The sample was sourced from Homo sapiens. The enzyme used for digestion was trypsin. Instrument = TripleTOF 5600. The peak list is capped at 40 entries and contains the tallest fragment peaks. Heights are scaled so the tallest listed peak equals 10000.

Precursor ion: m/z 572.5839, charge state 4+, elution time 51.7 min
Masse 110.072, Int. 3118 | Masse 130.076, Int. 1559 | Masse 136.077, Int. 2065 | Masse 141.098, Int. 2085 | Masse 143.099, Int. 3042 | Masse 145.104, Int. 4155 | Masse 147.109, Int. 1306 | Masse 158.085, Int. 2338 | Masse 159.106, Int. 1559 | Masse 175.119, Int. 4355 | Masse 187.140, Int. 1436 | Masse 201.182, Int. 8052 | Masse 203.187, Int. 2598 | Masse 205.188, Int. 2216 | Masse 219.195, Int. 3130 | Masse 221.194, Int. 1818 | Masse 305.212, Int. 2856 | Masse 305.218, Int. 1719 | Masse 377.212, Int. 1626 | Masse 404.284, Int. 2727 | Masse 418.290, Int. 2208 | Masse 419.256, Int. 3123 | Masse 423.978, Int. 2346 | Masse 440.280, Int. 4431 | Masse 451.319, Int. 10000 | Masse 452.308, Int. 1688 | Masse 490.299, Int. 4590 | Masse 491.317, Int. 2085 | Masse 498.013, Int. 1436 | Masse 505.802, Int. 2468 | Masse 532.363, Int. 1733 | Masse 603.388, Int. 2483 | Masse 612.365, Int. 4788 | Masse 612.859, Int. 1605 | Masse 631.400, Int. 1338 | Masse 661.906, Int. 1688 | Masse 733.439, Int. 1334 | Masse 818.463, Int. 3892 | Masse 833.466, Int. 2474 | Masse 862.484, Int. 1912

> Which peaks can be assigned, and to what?
y2-NH3++ (130.076), y1+ (175.119), tag ion (305.212), y3+ (377.212), y4+ (490.299), b4++ (505.802), y5+ (603.388), b6++ (612.365), b7++ (661.906), y7+ (818.463)

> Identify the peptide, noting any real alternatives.
1. [iTRAQ8plex]-K[iTRAQ8plex]GTDVNVFNTILTTR: 99%

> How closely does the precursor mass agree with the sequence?
The calculated m/z comes out at 572.5862, for an error of -4.0 ppm.

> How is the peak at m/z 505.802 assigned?
Identity of m/z 505.802: b4++ - the first 4 residues (KGTD), charge 2+.